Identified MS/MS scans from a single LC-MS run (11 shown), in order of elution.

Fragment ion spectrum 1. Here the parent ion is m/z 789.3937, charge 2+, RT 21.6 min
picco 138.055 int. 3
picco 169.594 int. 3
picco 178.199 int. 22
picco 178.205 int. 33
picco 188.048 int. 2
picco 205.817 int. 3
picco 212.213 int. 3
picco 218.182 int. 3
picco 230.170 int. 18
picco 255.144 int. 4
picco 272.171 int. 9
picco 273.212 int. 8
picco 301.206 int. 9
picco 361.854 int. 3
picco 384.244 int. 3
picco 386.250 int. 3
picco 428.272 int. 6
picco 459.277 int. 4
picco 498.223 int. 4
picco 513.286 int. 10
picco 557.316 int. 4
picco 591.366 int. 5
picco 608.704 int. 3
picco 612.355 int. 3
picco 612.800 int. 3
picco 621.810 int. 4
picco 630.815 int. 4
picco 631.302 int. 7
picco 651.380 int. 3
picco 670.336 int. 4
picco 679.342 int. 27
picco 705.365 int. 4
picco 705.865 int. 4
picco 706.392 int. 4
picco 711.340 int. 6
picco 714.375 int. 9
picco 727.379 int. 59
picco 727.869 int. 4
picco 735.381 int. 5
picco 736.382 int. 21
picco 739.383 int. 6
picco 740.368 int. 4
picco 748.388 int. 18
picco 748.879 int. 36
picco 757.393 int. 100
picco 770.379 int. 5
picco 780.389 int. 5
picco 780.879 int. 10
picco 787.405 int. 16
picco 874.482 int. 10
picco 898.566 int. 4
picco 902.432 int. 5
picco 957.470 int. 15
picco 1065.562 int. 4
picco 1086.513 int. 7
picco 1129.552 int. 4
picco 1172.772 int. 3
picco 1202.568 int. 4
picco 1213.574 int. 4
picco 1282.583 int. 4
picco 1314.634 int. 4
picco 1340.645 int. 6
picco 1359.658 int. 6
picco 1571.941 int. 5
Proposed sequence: [TMT6plex]-AM[Oxidation]EVDTEERPR [90%]
Monoisotopic mass: 1576.7718 Da
Organism: Mus musculus
Measured neutral mass: 1576.773 Da
Order not fixed by the main ion series: M2-V4, T6-E7, P10-R11
Peak assignments: whole tag 230.170, y(2)-NH3 255.144, y(2) 272.171, a(1) 273.212, b(1) 301.206, b(2)-CH4SO 384.244, y(3) 428.272, b(3)-CH4SO 513.286, y(4) 557.316, b(4)-CH4SO 612.355, b(5)-CH4SO 727.379, parent-CH4SO++ 757.393, y(6)-NH3 770.379, parent-H2O++ 780.389, parent-NH3++ 780.879, y(6) 787.405, y(7) 902.432, b(7)-CH4SO 957.470, b(8)-CH4SO 1086.513, y(10)-CH4SO 1213.574

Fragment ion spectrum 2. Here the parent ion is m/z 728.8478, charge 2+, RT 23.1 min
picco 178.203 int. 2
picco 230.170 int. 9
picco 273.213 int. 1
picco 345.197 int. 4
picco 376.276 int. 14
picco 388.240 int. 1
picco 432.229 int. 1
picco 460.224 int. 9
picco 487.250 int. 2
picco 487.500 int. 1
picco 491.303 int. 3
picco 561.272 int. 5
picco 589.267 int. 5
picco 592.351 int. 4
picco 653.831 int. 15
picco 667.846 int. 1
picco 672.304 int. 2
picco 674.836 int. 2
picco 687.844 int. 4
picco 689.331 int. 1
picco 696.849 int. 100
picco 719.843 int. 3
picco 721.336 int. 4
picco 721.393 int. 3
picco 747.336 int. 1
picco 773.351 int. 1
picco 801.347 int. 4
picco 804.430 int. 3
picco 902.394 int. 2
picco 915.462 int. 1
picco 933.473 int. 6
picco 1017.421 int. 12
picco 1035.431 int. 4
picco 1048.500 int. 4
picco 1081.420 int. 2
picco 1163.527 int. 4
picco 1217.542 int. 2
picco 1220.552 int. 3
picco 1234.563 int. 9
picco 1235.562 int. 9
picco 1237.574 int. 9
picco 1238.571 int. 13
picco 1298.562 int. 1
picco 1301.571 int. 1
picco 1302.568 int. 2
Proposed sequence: [TMT6plex]-DDEM[Oxidation]ETDK[TMT6plex] [99%]
Monoisotopic mass: 1455.6805 Da
Organism: Mus musculus
Measured neutral mass: 1455.681 Da
Order not fixed by the main ion series: none
Peak assignments: whole tag 230.170, b(1) 345.197, y(1) 376.276, a(2) 432.229, b(2) 460.224, y(2) 491.303, a(3) 561.272, b(3) 589.267, y(3) 592.351, b(4)-CH4SO 672.304, parent-CH4SO++ 696.849, parent-H2O++ 719.843, y(4) 721.393, b(5)-CH4SO 801.347, y(5)-CH4SO 804.430, b(6)-CH4SO 902.394, y(6)-CH4SO 933.473, b(7)-CH4SO 1017.421, y(7)-CH4SO 1048.500, b(7) 1081.420

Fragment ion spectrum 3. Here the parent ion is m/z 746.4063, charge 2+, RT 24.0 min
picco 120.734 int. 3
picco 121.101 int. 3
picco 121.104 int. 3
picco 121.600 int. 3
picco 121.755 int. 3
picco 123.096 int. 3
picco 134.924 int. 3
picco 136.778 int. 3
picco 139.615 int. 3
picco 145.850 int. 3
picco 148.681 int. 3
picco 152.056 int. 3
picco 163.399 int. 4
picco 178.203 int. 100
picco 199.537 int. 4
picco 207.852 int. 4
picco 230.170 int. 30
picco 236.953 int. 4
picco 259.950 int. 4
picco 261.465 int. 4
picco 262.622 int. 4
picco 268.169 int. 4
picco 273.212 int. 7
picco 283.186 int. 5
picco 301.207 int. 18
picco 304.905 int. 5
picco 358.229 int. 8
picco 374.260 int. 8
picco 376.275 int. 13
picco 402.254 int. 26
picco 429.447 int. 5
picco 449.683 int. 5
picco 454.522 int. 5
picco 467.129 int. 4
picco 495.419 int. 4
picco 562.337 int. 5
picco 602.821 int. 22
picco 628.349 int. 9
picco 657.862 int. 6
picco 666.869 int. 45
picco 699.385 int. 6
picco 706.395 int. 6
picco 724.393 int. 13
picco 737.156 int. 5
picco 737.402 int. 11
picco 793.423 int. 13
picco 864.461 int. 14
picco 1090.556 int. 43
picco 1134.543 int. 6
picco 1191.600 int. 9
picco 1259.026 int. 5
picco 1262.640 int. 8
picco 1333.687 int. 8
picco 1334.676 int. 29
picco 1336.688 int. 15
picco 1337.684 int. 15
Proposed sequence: [TMT6plex]-ATPEASGSGEK[TMT6plex] [99%]
Monoisotopic mass: 1490.7982 Da
Organism: Mus musculus
Measured neutral mass: 1490.798 Da
Order not fixed by the main ion series: P3-E4, G7-S8, G9-E10
Peak assignments: whole tag 230.170, a(1) 273.212, b(1) 301.207, a(2) 374.260, y(1) 376.275, b(2) 402.254, y(3) 562.337, b(4) 628.349, b(5) 699.385, y(5) 706.395, parent-H2O++ 737.402, y(6) 793.423, y(7) 864.461, y(9) 1090.556, y(10) 1191.600

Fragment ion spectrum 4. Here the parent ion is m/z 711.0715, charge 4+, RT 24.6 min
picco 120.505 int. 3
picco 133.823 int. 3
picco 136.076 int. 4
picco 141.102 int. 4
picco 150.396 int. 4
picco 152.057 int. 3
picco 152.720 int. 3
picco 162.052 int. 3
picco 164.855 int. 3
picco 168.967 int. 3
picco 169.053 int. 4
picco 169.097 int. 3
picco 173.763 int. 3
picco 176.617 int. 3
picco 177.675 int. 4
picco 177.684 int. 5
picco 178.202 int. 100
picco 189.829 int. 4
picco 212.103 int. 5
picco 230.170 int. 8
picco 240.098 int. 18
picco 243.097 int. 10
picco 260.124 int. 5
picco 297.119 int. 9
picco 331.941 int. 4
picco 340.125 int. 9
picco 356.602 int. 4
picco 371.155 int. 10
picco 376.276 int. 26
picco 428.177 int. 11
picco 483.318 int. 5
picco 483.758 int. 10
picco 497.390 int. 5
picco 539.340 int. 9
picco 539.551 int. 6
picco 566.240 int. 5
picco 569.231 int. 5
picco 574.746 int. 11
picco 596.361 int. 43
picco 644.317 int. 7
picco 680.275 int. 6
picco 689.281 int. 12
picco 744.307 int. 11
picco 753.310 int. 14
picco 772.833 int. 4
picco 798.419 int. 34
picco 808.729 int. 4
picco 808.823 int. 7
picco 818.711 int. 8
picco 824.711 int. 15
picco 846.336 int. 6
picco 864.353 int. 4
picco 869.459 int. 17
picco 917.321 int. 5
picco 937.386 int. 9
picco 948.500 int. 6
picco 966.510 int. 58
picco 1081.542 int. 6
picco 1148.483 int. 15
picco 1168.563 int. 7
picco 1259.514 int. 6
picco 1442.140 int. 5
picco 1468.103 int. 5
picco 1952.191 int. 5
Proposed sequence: [Acetyl]-AEQGAGGDGHRGGDGATHSDPASDGYK[TMT6plex] [90%]
Monoisotopic mass: 2840.2549 Da
Organism: Mus musculus
Measured neutral mass: 2840.257 Da
Order not fixed by the main ion series: A1-E2, A5-H18, S23-D24
Peak assignments: imm. Y 136.076, whole tag 230.170, b(2) 243.097, HSD internal 340.125, b(3) 371.155, y(1) 376.276, b(4) 428.177, y(7)++ 483.758, y(2) 539.340, y(3) 596.361, y(10)-H2O++ 644.317, y(5) 798.419, y(6) 869.459, y(7)-H2O 948.500, y(7) 966.510, y(8) 1081.542, y(9) 1168.563

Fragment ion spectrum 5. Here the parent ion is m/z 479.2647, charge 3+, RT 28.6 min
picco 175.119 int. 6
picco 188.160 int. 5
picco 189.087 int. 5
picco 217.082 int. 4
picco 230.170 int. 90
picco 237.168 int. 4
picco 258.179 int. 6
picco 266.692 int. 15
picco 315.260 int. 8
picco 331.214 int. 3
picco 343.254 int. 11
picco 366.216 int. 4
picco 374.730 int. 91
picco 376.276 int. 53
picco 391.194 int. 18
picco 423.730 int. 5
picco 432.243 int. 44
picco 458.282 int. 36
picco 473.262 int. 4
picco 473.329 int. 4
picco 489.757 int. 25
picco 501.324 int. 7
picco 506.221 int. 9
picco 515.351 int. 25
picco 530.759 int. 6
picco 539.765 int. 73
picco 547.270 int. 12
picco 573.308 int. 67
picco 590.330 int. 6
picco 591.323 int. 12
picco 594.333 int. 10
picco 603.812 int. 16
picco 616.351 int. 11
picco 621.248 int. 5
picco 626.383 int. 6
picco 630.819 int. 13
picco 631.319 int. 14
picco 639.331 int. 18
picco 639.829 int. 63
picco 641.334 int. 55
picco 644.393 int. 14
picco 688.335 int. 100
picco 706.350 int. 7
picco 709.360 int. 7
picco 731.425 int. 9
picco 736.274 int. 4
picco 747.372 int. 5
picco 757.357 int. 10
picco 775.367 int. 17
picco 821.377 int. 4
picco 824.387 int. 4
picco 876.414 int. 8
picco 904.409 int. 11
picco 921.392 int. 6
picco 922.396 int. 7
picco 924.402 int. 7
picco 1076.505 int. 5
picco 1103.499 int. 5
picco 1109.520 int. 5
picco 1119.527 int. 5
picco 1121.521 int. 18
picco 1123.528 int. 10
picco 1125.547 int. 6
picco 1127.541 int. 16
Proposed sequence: [TMT6plex]-LDDDSERK[TMT6plex] [99%]
Monoisotopic mass: 1434.7720 Da
Organism: Mus musculus
Measured neutral mass: 1434.772 Da
Order not fixed by the main ion series: none
Peak assignments: SE-CO internal 189.087, SE internal 217.082, whole tag 230.170, y(2)-NH3++ 258.179, y(2)++ 266.692, a(1) 315.260, y(3)++ 331.214, b(1) 343.254, y(4)-NH3++ 366.216, y(4)++ 374.730, y(1) 376.276, y(5)-NH3++ 423.730, y(5)++ 432.243, b(2) 458.282, parent-H2O+++ 473.262, y(6)++ 489.757, y(2)-NH3 515.351, b(7)++ 530.759, y(7)++ 547.270, b(3) 573.308, y(3)-NH3 644.393, b(4) 688.335, y(4)-NH3 731.425, a(5) 747.372, b(5)-H2O 757.357, b(5) 775.367, a(6) 876.414, b(6) 904.409, y(7)-NH3 1076.505

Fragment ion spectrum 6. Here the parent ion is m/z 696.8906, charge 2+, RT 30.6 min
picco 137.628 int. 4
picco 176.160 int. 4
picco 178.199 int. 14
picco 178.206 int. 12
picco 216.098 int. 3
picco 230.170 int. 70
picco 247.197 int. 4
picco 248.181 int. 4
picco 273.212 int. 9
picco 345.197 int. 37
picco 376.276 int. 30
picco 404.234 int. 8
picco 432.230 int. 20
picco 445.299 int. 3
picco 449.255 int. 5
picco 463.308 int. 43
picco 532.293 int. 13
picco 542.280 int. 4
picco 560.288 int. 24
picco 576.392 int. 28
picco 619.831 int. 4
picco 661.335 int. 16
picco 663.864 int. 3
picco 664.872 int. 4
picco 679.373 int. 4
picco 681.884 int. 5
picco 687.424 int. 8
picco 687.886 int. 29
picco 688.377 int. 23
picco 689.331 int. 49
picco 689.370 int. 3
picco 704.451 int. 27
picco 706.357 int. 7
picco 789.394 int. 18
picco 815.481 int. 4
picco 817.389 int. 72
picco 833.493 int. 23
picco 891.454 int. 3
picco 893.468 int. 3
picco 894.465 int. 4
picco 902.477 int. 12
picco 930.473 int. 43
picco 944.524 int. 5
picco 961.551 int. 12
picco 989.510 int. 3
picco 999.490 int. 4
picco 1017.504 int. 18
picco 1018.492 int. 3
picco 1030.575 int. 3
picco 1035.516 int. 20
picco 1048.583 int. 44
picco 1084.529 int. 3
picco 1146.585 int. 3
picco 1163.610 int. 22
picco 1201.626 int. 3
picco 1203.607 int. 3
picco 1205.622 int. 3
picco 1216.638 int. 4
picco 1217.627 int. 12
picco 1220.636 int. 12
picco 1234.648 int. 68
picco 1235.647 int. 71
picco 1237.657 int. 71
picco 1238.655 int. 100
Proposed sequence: [TMT6plex]-DSQEQLSK[TMT6plex] [99%]
Monoisotopic mass: 1391.7662 Da
Organism: Mus musculus
Measured neutral mass: 1391.767 Da
Order not fixed by the main ion series: none
Peak assignments: SQ internal 216.098, whole tag 230.170, b(1) 345.197, y(1) 376.276, a(2) 404.234, b(2) 432.230, y(2)-H2O 445.299, y(2) 463.308, a(3) 532.293, b(3)-H2O 542.280, b(3) 560.288, y(3) 576.392, a(4) 661.335, y(4)-NH3 687.424, parent-H2O++ 687.886, parent-NH3++ 688.377, b(4) 689.331, y(4) 704.451, a(5) 789.394, y(5)-H2O 815.481, b(5) 817.389, y(5) 833.493, a(6) 902.477, b(6) 930.473, y(6)-NH3 944.524, y(6) 961.551, a(7) 989.510, b(7)-H2O 999.490, b(7) 1017.504, y(7)-H2O 1030.575, y(7) 1048.583

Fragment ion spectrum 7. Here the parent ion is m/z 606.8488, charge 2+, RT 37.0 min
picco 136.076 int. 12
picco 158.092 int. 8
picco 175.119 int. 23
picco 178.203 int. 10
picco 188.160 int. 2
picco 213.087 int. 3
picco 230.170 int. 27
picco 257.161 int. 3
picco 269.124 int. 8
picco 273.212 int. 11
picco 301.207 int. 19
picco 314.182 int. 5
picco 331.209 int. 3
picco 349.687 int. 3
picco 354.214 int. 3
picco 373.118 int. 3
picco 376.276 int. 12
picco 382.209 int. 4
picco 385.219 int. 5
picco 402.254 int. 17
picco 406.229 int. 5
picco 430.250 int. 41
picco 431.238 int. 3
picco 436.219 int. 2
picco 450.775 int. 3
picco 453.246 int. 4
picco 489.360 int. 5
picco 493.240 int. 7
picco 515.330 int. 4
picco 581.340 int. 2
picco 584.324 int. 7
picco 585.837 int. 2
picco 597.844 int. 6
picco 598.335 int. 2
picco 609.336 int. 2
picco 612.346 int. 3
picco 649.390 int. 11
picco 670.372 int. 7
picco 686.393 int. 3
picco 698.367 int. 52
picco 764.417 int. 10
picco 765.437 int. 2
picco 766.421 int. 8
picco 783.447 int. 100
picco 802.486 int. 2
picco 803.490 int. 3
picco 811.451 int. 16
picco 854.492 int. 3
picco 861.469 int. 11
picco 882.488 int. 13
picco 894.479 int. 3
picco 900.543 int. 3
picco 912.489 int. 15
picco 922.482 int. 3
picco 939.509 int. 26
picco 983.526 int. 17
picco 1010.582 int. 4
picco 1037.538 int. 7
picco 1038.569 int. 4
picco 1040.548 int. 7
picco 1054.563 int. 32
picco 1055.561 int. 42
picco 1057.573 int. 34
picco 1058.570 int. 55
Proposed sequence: [TMT6plex]-AEPGNLAGVR [99%]
Monoisotopic mass: 1211.6825 Da
Organism: Mus musculus
Measured neutral mass: 1211.683 Da
Order not fixed by the main ion series: none
Peak assignments: y(1)-NH3 158.092, y(1) 175.119, whole tag 230.170, y(2)-NH3 257.161, PGN internal 269.124, a(1) 273.212, b(1) 301.207, y(3)-NH3 314.182, y(3) 331.209, PGNL internal 382.209, y(4)-NH3 385.219, a(2) 402.254, b(2) 430.250, PGNLA internal 453.246, y(5) 515.330, b(4) 584.324, parent-H2O++ 597.844, parent-NH3++ 598.335, y(6)-NH3 612.346, a(5) 670.372, y(7) 686.393, b(5) 698.367, y(8)-NH3 766.421, y(8) 783.447, b(6) 811.451, a(7) 854.492, b(7) 882.488, y(9)-H2O 894.479, y(9) 912.489, b(8)-NH3 922.482, b(8) 939.509, a(9) 1010.582, b(9) 1038.569

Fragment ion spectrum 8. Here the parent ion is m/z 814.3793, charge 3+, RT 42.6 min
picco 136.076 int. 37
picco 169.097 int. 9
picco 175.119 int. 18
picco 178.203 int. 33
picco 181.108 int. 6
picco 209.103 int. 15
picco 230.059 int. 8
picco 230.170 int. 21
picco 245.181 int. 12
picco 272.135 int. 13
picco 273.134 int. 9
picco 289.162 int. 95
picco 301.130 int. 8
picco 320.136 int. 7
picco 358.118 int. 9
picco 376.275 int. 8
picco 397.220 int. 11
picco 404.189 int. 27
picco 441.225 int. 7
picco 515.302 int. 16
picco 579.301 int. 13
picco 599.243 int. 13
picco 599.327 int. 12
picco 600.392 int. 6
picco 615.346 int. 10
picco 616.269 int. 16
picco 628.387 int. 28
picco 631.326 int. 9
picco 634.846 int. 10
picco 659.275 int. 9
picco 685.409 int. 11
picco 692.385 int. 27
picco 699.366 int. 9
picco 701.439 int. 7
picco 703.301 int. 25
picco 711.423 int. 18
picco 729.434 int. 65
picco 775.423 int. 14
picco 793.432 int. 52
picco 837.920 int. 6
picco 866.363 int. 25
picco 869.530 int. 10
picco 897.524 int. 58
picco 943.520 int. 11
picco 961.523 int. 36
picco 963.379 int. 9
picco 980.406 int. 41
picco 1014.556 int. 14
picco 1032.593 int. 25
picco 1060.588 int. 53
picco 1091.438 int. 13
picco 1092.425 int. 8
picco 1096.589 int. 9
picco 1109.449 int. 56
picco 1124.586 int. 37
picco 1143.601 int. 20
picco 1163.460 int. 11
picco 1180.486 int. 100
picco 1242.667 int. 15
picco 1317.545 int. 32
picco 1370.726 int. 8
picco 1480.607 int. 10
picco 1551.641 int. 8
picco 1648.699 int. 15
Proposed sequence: [TMT6plex]-M[Oxidation]TTLTPAYHAENYSPDDNR [99%]
Monoisotopic mass: 2440.1168 Da
Organism: Mus musculus
Measured neutral mass: 2440.116 Da
Order not fixed by the main ion series: M1-T3, P15-D16
Peak assignments: imm. Y 136.076, PA internal 169.097, y(1) 175.119, HA-CO internal 181.108, HA internal 209.103, whole tag 230.170, y(2)-NH3 272.135, YH-CO internal 273.134, y(2) 289.162, YH internal 301.130, y(3) 404.189, b(3)-CH4SO 515.302, b(3) 579.301, y(5)-NH3 599.243, y(5) 616.269, b(4)-CH4SO 628.387, b(9)++ 631.326, y(11)++ 659.275, b(4) 692.385, y(6) 703.301, b(5)-CH4SO 729.434, b(5)-H2O 775.423, b(5) 793.432, y(7) 866.363, b(7)-CH4SO 897.524, b(7)-H2O 943.520, b(7) 961.523, y(8)-NH3 963.379, y(8) 980.406, b(8)-CH4SO 1060.588, y(9)-H2O 1091.438, y(9)-NH3 1092.425, a(8) 1096.589, y(9) 1109.449, b(8) 1124.586, y(10)-NH3 1163.460, y(10) 1180.486, y(11) 1317.545, y(12) 1480.607, y(13) 1551.641, y(14) 1648.699

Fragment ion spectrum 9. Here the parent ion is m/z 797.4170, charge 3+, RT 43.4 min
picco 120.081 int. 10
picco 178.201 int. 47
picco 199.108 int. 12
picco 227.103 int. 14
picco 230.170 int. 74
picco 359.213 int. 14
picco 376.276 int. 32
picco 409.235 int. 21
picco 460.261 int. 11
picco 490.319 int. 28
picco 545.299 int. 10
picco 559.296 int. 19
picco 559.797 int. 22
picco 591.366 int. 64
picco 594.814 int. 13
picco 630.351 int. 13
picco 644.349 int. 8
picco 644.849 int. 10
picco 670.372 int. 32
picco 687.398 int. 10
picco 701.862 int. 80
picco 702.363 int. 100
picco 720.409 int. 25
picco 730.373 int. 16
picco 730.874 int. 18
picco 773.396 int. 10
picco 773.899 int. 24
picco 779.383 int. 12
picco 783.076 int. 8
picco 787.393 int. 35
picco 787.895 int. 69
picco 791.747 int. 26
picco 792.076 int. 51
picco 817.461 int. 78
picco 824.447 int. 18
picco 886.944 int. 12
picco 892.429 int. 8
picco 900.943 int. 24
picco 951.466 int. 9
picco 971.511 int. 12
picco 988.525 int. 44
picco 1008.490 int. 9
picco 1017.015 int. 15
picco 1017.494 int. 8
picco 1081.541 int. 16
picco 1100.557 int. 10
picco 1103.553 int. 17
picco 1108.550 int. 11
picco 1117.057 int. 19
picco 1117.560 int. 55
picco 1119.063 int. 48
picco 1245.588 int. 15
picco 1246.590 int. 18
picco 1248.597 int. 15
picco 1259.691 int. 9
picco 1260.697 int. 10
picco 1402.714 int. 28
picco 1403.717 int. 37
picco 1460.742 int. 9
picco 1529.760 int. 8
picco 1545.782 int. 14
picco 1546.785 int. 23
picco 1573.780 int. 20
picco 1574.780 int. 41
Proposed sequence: [TMT6plex]-ETARPGFEAVDGNPETNK[TMT6plex] [98%]
Monoisotopic mass: 2389.2279 Da
Organism: Mus musculus
Measured neutral mass: 2389.229 Da
Order not fixed by the main ion series: A3-R4, P5-E8
Peak assignments: imm. F 120.081, PE-CO internal 199.108, PE internal 227.103, whole tag 230.170, b(1) 359.213, y(1) 376.276, y(5)++ 409.235, b(2) 460.261, y(2) 490.319, b(8)++ 559.296, b(8)++ M+1 559.797, y(3) 591.366, b(9)++ 594.814, b(10)++ 644.349, b(10)++ M+1 644.849, b(4)-NH3 670.372, b(4) 687.398, b(11)++ 701.862, b(11)++ M+1 702.363, y(4) 720.409, b(12)++ 730.373, b(12)++ M+1 730.874, b(13)++ 787.393, parent-NH3+++ 791.747, parent-NH3+++ M+1 792.076, y(5) 817.461, b(6)-NH3 824.447, b(7)-NH3 971.511, b(8)-NH3 1100.557, y(8) 1103.553, b(11) 1402.714, b(11) M+1 1403.717, a(13) 1545.782, a(13) M+1 1546.785, b(13) 1573.780

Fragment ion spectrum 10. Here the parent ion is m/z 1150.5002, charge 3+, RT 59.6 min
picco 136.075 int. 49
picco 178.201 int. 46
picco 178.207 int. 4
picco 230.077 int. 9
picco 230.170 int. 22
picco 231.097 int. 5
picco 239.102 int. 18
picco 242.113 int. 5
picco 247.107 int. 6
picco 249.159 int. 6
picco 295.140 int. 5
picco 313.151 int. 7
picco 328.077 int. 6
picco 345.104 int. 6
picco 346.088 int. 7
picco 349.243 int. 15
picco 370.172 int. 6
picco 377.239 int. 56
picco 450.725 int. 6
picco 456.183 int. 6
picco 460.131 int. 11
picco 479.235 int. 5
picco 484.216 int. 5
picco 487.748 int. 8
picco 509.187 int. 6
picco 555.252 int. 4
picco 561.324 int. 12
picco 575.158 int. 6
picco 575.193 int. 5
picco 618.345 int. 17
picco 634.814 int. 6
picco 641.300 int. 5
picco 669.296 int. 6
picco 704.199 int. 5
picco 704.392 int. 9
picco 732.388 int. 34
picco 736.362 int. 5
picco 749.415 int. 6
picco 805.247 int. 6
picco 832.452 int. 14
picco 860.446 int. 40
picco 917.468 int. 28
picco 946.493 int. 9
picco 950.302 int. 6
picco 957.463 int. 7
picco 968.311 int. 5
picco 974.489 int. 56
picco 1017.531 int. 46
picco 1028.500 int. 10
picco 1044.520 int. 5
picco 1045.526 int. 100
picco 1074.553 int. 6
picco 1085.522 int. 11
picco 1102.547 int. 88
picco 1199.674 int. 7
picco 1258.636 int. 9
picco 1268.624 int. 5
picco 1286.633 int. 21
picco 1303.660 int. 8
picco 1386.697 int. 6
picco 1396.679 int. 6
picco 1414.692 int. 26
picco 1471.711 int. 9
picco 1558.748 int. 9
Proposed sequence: [TMT6plex]-FPSGNQGGAGPSQGSGGGTGGSVYTEDNDDDLYG [90%]
Monoisotopic mass: 3448.4766 Da
Organism: Mus musculus
Measured neutral mass: 3448.479 Da
Order not fixed by the main ion series: P2-S3, P11-S12, G16-L32, Y33-G34
Peak assignments: imm. Y 136.075, DN internal 230.077, whole tag 230.170, TE internal 231.097, y(2) 239.102, PSG internal 242.113, PSQ-H2O internal 295.140, PSQ internal 313.151, DND internal 345.104, DDD internal 346.088, a(1) 349.243, GPSQ internal 370.172, b(1) 377.239, DNDD internal 460.131, PSGNQ internal 484.216, YTED internal 509.187, b(3) 561.324, b(4) 618.345, a(5) 704.392, b(5) 732.388, a(6) 832.452, b(6) 860.446, b(7) 917.468, a(8) 946.493, b(8)-NH3 957.463, b(8) 974.489, a(9) 1017.531, b(9)-NH3 1028.500, b(9) 1045.526, a(10) 1074.553, b(10)-NH3 1085.522, b(10) 1102.547, a(12) 1258.636, b(12)-H2O 1268.624, b(12) 1286.633, a(13) 1386.697, b(13)-H2O 1396.679, b(13) 1414.692, b(14) 1471.711, b(15) 1558.748

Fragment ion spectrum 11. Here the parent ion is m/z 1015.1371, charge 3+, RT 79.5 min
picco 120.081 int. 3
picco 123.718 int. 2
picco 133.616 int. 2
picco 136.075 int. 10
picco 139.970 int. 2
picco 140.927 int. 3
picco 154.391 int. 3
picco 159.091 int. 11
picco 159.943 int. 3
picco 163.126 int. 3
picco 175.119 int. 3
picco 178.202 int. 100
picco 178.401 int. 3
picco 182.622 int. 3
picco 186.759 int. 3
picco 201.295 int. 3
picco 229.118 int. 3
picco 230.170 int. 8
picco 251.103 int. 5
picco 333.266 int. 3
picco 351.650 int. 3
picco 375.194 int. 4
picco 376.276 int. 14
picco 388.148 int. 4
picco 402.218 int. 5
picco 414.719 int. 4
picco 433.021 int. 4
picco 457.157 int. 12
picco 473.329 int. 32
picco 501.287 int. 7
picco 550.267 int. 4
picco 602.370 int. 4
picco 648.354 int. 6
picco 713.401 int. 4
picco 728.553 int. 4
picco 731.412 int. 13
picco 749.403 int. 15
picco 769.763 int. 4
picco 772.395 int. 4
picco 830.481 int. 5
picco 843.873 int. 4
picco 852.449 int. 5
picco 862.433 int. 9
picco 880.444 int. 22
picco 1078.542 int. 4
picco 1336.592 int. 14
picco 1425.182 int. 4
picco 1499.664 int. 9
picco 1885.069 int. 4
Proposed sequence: [TMT6plex]-GDVFTMPEDDYWSYDYVEEPK[TMT6plex] [99%]
Monoisotopic mass: 3042.3887 Da
Organism: Mus musculus
Measured neutral mass: 3042.389 Da
Order not fixed by the main ion series: G1-D2, P7-D10, W12-Y16
Peak assignments: imm. F 120.081, imm. Y 136.075, imm. W 159.091, VE internal 229.118, whole tag 230.170, SY internal 251.103, y(1) 376.276, b(2) 402.218, PEDD internal 457.157, y(2) 473.329, b(3) 501.287, y(3) 602.370, b(4) 648.354, y(4)-H2O 713.401, y(4) 731.412, b(5) 749.403, y(5) 830.481, a(6) 852.449, b(6)-H2O 862.433, b(6) 880.444, b(10) 1336.592, b(11) 1499.664

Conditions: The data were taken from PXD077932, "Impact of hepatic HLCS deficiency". Source species: Mus musculus. Sample details: run type: fraction series; material: liver; genotype: Hlcs floxed; time: 24 h fasted; tmt mix: eGFP-injected control and iCre-injected Hlcs liver knockout; fraction: 21. Digestion of the proteins employed trypsin. Fragmentation: HCD; instrument: Orbitrap Fusion Lumos.